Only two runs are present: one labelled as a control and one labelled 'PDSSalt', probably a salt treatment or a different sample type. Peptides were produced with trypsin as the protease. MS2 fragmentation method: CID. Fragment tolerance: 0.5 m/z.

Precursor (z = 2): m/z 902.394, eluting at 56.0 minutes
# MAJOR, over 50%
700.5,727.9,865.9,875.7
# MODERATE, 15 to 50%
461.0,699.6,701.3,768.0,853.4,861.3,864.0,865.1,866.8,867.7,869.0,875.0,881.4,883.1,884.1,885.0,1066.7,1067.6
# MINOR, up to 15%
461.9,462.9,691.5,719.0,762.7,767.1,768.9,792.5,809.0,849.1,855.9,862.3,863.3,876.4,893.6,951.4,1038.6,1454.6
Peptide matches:
1) GYEPYQDSFLDDQAR: 70%
2) something else: 30%
Fragment annotation:
727.9,y12^2+
792.5,y13^2+
853.4,b7
864.0,y7
865.1,y7 isotope
893.6,precursor-H2O^2+
951.4,y8
1066.7,y9
1454.6,y12